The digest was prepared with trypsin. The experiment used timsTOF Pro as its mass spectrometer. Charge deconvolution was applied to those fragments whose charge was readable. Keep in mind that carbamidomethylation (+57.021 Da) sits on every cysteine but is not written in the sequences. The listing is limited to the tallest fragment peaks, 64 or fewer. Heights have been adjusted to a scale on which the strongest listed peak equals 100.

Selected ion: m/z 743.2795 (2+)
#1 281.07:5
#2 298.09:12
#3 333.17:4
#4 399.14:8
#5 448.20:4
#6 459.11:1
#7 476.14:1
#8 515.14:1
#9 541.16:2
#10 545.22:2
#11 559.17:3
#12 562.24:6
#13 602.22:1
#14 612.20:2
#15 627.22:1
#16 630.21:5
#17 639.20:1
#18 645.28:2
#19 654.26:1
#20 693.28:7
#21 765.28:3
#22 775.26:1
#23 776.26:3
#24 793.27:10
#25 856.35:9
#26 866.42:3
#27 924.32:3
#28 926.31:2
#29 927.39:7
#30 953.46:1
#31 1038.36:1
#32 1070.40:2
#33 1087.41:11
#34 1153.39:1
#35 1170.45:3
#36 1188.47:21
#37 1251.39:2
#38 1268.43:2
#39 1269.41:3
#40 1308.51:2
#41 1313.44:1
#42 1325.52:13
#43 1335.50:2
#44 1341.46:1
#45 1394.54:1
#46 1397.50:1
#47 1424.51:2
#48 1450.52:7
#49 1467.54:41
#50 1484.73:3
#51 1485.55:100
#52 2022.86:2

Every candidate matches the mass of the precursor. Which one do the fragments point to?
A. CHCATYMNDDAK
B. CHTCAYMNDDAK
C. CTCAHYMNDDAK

Option B. Matches among the b and y ions: 14 for A, 18 for B and 12 for C.

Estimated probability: 0.99
Labelled peaks: prec at 1485.55, y10 at 1188.47, y11 at 1325.52, b2 at 298.09, y9 at 1087.41, b6 at 793.27, y7 at 856.35, b3 at 399.14, y6 at 693.28, y8 at 927.39, y5 at 562.24, b5 at 630.21, y3 at 333.17, y4 at 448.20, b7 at 924.32, a6 at 765.28, b4 at 559.17, y10-H2O at 1170.45, y5-NH3 at 545.22, b10-NH3 at 1251.39, b4-H2O at 541.16, b5-H2O at 612.20, b10 at 1268.43, y9-NH3 at 1070.40, y11-NH3 at 1308.51, a5 at 602.22, b9 at 1153.39, internal-MNDD at 476.14, b8 at 1038.36, y11-H2O 2+ at 654.26, b6-H2O at 775.26